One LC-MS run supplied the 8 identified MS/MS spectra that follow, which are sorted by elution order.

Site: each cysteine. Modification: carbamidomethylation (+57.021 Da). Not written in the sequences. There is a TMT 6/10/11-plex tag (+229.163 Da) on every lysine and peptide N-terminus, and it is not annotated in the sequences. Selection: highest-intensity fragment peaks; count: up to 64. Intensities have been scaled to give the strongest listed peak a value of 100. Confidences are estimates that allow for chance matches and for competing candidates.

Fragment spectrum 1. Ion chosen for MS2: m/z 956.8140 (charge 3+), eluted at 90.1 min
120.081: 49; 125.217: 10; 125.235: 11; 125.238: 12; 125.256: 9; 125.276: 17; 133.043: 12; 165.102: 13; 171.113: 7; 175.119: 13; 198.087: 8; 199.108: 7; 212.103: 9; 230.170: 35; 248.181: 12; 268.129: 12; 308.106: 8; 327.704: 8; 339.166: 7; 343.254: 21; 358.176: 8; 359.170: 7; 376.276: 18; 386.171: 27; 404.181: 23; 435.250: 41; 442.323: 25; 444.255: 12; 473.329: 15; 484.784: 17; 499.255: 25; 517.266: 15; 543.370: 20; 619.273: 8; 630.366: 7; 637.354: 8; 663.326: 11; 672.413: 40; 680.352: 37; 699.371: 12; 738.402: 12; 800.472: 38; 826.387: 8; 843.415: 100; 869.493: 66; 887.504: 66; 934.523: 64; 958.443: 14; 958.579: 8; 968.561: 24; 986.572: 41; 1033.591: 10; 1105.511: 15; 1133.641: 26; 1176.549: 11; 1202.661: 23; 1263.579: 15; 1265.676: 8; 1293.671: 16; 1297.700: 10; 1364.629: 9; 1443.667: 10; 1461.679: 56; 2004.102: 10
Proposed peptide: LVTEQSVFCLPTSAFDYPNFFR at M+1
Reliability: very high
Mods: only the fixed ones
Peak labels: 843.415 [y(6)]; 869.493 [b(6)-H2O]; 887.504 [b(6)]; 1461.679 [y(12)]; 120.081 [immonium F]; 986.572 [b(7)]; 672.413 [b(4)]; 800.472 [b(5)]; 680.352 [y(5)]; 230.170 [whole tag]; 1133.641 [b(8)]; 442.323 [b(2)]; 968.561 [b(7)-H2O]; 343.254 [b(1)]; 543.370 [b(3)]; 1293.671 [b(9)]; 1105.511 [y(8)]; 1263.579 [y(10)]; 958.443 [y(7)]; 175.119 [y(1)]; 133.043 [immonium C(cam)]; 1176.549 [y(9)]; 663.326 [y(5)-NH3]; 1443.667 [y(12)-H2O]; 212.103 [internal PN]; 1364.629 [y(11)]; 1265.676 [a(9)]; 958.579 [a(7)]; 308.106 [internal FC]; 826.387 [y(6)-NH3]; 619.273 [internal PTSAFD]; 171.113 [internal PT-CO]; 199.108 [internal PT]; 359.170 [internal PNF]

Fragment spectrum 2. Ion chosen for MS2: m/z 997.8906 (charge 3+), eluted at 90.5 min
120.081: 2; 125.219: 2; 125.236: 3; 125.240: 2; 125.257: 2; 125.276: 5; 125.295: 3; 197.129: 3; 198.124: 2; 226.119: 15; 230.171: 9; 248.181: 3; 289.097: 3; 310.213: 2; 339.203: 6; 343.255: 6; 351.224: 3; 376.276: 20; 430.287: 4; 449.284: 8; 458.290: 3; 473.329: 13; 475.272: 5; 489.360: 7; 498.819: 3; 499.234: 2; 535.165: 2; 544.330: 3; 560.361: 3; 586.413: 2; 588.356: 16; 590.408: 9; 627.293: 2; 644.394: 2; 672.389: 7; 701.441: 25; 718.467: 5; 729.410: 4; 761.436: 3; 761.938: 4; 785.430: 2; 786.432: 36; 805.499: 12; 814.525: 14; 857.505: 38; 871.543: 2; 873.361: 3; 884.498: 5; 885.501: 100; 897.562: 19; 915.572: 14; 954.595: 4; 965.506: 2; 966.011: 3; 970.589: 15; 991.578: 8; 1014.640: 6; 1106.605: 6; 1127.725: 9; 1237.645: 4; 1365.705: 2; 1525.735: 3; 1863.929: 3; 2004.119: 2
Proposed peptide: ASSILLTVIPQICQMDWSQTIK at M+1
Reliability: very high
Mods: only the fixed ones
Peak labels: 701.441 [b(5)]; 376.276 [y(1)]; 897.562 [b(7)-H2O]; 588.356 [b(4)]; 915.572 [b(7)]; 814.525 [b(6)]; 805.499 [y(5)]; 230.171 [whole tag]; 590.408 [y(3)]; 1127.725 [b(9)]; 991.578 [y(6)]; 489.360 [y(2)]; 339.203 [internal IPQ]; 1106.605 [y(7)]; 1014.640 [b(8)]; 718.467 [y(4)]; 475.272 [b(3)]; 1237.645 [y(8)]; 1863.929 [y(13)]; 1525.735 [y(10)]; 560.361 [a(4)]; 351.224 [y(4)-NH3²⁺]; 1365.705 [y(9)]; 310.213 [internal VIP]; 627.293 [internal PQICQ]; 499.234 [internal PQIC]; 535.165 [internal CQMD]

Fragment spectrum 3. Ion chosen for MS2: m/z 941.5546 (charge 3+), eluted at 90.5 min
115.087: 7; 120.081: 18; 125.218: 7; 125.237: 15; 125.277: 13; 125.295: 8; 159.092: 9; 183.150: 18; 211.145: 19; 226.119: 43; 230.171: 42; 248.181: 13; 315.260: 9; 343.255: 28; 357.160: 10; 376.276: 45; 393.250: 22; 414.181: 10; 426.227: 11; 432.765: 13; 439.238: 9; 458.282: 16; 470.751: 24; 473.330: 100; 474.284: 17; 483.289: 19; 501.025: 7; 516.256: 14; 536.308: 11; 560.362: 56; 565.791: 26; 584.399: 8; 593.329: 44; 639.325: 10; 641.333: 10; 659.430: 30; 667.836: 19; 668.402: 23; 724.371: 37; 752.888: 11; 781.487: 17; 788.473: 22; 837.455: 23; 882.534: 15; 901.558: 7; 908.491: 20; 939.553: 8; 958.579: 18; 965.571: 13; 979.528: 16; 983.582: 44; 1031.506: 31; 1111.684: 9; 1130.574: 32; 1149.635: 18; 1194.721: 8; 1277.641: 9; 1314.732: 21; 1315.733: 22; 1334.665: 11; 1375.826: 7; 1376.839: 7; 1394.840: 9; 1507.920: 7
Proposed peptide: IPPMLTTPLISLPQMGLEVSPK at M+2
Reliability: very high
Mods: only the fixed ones
Peak labels: 473.330 [y(2)]; 560.362 [y(3)]; 376.276 [y(1)]; 983.582 [b(7)]; 230.171 [whole tag]; 659.430 [y(4)]; 343.255 [b(1)]; 668.402 [b(4)]; 1315.733 [y(10) isotope]; 788.473 [y(5)]; 1314.732 [y(10)]; 958.579 [y(7)]; 781.487 [b(5)]; 882.534 [b(6)]; 965.571 [b(7)-H2O]; 536.308 [y(8)-H2O²⁺]; 414.181 [internal PQMG]; 357.160 [internal PQM]; 641.333 [internal PPMLTT]; 315.260 [a(1)]; 439.238 [internal PPML]; 901.558 [y(6)]; 1376.839 [b(11)-H2O isotope]; 1375.826 [b(11)-H2O]

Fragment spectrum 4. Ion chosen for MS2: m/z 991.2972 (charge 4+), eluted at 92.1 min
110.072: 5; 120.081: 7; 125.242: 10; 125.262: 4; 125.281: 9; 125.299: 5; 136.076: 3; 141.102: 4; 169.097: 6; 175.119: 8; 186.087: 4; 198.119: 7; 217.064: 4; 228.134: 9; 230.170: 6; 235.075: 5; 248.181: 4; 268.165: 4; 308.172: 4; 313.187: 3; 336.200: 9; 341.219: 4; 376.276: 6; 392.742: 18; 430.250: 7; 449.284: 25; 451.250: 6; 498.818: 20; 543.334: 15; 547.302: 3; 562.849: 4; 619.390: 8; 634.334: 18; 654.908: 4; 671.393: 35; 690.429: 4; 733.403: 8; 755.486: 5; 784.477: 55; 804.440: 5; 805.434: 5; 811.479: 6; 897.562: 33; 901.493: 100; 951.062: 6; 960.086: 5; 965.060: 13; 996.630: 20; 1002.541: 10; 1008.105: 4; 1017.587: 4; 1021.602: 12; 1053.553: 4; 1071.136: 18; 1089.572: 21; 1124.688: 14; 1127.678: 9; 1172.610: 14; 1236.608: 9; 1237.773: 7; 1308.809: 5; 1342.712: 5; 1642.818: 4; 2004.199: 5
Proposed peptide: EAIQLIVQIAAANGIGHLVIGQDGIM(ox)STPAVSCVIR at M+2
Reliability: very high
Mods: oxidation on M26
Peak labels: 901.493 [y(8)]; 784.477 [b(5)]; 671.393 [b(4)]; 897.562 [b(6)]; 1089.572 [y(10)]; 996.630 [b(7)]; 1071.136 [b(19)²⁺]; 634.334 [y(5)]; 543.334 [b(3)]; 1124.688 [b(8)]; 1172.610 [y(11)-CH4SO]; 965.060 [b(17)²⁺]; 1021.602 [b(18)²⁺]; 1002.541 [y(9)]; 228.134 [internal VQ]; 1127.678 [b(20)²⁺]; 1236.608 [y(11)]; 733.403 [y(6)]; 175.119 [y(1)]; 1237.773 [b(9)]; 430.250 [b(2)]; 451.250 [y(8)²⁺]; 230.170 [whole tag]; 169.097 [internal PA]; 1308.809 [b(10)]; 235.075 [internal M(ox)S]; 804.440 [y(7)]; 110.072 [immonium H]; 1342.712 [y(13)-CH4SO]; 308.172 [internal IGH]; 217.064 [internal M(ox)S-H2O]; 141.102 [internal PA-CO]; 341.219 [internal IVQ]; 1642.818 [y(16)-CH4SO]; 268.165 [internal PAV]; 186.087 [internal AN]; 547.302 [y(4)]; 313.187 [internal AIQ]

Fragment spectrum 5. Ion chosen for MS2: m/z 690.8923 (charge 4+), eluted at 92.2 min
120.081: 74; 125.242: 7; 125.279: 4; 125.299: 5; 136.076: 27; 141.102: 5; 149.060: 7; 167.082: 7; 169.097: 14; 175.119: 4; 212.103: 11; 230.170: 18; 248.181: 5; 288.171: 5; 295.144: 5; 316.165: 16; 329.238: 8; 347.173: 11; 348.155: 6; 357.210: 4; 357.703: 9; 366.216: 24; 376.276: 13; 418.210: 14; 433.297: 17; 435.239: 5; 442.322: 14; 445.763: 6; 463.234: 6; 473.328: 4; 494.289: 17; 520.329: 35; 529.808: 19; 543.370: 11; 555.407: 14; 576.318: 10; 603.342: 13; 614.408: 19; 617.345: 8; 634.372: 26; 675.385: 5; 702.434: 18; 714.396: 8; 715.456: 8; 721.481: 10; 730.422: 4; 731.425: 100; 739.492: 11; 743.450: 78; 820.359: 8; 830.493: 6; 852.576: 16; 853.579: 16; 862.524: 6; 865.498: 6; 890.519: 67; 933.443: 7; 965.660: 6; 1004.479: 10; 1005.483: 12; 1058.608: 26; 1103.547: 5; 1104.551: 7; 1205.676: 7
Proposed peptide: VITAEFPAFFLVTTYVPNSGK at M+1
Reliability: very high
Mods: only the fixed ones
Peak labels: 731.425 [y(5)]; 743.450 [b(5)]; 120.081 [immonium F]; 890.519 [b(6)]; 520.329 [y(3)]; 136.076 [immonium Y]; 1058.608 [b(8)]; 634.372 [y(4)]; 366.216 [y(5)²⁺]; 614.408 [b(4)]; 230.170 [whole tag]; 433.297 [y(2)]; 316.165 [internal FPA]; 442.322 [b(2)]; 169.097 [internal PA]; 376.276 [y(1)]; 212.103 [internal PN]; 543.370 [b(3)]; 576.318 [internal PAFFL]; 357.703 [y(5)-NH3²⁺]; 329.238 [b(1)]; 714.396 [y(5)-NH3]; 617.345 [y(4)-NH3]; 715.456 [a(5)]; 1205.676 [b(9)]; 463.234 [internal FPAF]; 862.524 [a(6)]; 348.155 [internal AEF]; 830.493 [y(6)]; 675.385 [internal PAFFLV]; 295.144 [internal FF]; 141.102 [internal PA-CO]; 357.210 [y(5)-H2O²⁺]

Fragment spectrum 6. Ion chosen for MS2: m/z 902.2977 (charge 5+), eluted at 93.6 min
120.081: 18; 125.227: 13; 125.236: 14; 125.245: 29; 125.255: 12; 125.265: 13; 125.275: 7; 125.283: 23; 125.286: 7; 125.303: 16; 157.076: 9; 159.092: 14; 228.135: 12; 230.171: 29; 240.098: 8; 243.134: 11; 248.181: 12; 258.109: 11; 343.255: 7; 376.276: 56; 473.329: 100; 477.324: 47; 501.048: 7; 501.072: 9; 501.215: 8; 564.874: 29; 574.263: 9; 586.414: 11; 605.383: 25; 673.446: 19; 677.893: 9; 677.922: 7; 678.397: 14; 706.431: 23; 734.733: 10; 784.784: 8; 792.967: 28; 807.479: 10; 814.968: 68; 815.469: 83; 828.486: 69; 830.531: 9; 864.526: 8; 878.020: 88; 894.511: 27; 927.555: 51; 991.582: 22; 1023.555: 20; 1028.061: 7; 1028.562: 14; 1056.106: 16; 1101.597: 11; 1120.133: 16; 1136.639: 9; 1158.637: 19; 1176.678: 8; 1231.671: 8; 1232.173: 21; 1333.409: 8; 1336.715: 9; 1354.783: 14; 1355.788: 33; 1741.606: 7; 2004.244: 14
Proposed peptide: LLVSEKPETEAVVQEQLGTLQTMWAELESTTQTK at M+2
Reliability: very high
Mods: only the fixed ones
Peak labels: 878.020 [b(12)²⁺]; 828.486 [b(11)²⁺]; 376.276 [y(1)]; 927.555 [b(13)²⁺]; 477.324 [y(2)]; 230.171 [whole tag]; 564.874 [b(6)²⁺]; 792.967 [b(10)²⁺]; 894.511 [y(6)]; 605.383 [y(3)]; 706.431 [y(4)]; 991.582 [b(14)²⁺]; 1023.555 [y(7)]; 1120.133 [b(16)²⁺]; 1056.106 [b(15)²⁺]; 159.092 [immonium W]; 228.135 [internal VQ]; 243.134 [internal EL]; 258.109 [internal QE]; 807.479 [y(5)]; 1336.715 [y(10)]; 1136.639 [y(8)]; 240.098 [internal QE-H2O]; 1176.678 [b(17)²⁺]; 343.255 [b(1)]; 677.922 [b(8)²⁺]

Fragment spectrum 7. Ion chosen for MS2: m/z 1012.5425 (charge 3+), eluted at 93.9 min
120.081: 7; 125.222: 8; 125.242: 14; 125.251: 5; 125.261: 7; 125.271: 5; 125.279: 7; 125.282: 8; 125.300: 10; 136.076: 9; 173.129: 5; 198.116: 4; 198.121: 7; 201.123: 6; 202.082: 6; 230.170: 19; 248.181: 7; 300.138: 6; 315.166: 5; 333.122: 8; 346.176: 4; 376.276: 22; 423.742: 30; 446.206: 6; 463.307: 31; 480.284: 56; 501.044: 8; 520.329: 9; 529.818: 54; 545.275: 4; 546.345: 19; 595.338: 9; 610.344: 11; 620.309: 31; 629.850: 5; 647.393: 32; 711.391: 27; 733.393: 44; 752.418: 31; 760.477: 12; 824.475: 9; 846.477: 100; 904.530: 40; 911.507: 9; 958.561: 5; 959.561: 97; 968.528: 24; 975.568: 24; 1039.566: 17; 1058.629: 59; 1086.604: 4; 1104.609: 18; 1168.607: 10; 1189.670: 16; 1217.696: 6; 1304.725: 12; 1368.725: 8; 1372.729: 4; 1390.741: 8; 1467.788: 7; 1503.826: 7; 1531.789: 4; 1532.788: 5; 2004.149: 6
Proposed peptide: TSSDLLLVMSNLYSLEAGSLTM(ox)SK at M+1
Reliability: very high
Mods: oxidation on M22
Peak labels: 846.477 [b(6)]; 959.561 [b(7)]; 1058.629 [b(8)]; 733.393 [b(5)]; 904.530 [y(7)-CH4SO]; 647.393 [y(4)-CH4SO]; 463.307 [y(2)]; 620.309 [b(4)]; 711.391 [y(4)]; 975.568 [y(8)-CH4SO]; 968.528 [y(7)]; 376.276 [y(1)]; 230.170 [whole tag]; 546.345 [y(3)-CH4SO]; 1104.609 [y(9)-CH4SO]; 1039.566 [y(8)]; 1189.670 [b(9)]; 760.477 [y(5)-CH4SO]; 1304.725 [y(11)-CH4SO]; 610.344 [y(3)]; 1168.607 [y(9)]; 911.507 [y(6)]; 136.076 [immonium Y]; 824.475 [y(5)]; 333.122 [internal MSN]; 1390.741 [b(11)]; 1368.725 [y(11)]; 1503.826 [b(12)]; 1467.788 [y(12)-CH4SO]; 446.206 [internal MSNL]; 1217.696 [y(10)-CH4SO]; 202.082 [internal SN]; 201.123 [internal SL]; 315.166 [internal SNL]; 173.129 [internal SL-CO]; 1532.788 [y(12) isotope]; 1531.789 [y(12)]; 1372.729 [b(11)-H2O]

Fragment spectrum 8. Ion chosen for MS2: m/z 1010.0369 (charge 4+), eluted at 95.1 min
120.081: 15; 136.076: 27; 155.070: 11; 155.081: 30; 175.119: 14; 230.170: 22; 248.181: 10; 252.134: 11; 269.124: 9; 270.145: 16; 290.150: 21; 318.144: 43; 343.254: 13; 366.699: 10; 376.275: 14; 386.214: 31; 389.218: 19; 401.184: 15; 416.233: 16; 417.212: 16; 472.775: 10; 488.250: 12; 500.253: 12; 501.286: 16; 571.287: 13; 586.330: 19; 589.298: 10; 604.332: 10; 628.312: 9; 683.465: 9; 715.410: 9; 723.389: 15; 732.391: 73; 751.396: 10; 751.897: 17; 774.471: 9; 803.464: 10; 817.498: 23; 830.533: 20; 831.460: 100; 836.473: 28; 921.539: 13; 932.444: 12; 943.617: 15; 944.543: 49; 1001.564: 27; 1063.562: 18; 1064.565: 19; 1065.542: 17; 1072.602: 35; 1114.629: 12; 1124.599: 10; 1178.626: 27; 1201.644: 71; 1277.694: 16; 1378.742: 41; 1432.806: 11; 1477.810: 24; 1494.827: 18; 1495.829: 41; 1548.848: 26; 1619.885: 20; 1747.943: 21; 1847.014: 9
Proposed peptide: ICTQVIGAEPGYVATPATMVQAAVTVLNDLHSLPNR at M+1
Reliability: very high
Mods: only the fixed ones
Peak labels: 831.460 [b(5)]; 732.391 [b(4)]; 1201.644 [b(9)]; 944.543 [b(6)]; 318.144 [internal PGY]; 1378.742 [y(12)]; 1072.602 [b(8)]; 386.214 [y(3)]; 155.081 [internal PG]; 836.473 [y(7)]; 1178.626 [y(10)]; 1001.564 [b(7)]; 136.076 [immonium Y]; 1548.848 [y(14)]; 1477.810 [y(13)]; 230.170 [whole tag]; 1747.943 [y(16)]; 1619.885 [y(15)]; 586.330 [y(5)]; 1065.542 [y(9)]; 1277.694 [y(11)]; 270.145 [internal ATP]; 417.212 [internal PGYV]; 723.389 [y(6)]; 401.184 [internal PATM]; 175.119 [y(1)]; 343.254 [b(1)]; 500.253 [internal PATMV]; 488.250 [internal PGYVA]; 252.134 [internal ATP-H2O]; 604.332 [b(3)]; 803.464 [a(5)]; 589.298 [internal PGYVAT]; 1847.014 [y(17)]; 628.312 [internal PATMVQ]

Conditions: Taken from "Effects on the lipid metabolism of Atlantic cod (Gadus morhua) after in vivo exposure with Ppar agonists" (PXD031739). This sample is of Gadus morhua origin. Juvenile male Atlantic cod were injected with the Ppar agonists WY-14,643 or GW501516 at low and high dose, or with solvent control. Liver proteomics with TMT 10-plex labelling was used to study effects on lipid metabolism. The sample: material: liver. The proteins had been digested by trypsin. Tandem mass spectra were obtained on Q Exactive by means of HCD fragmentation.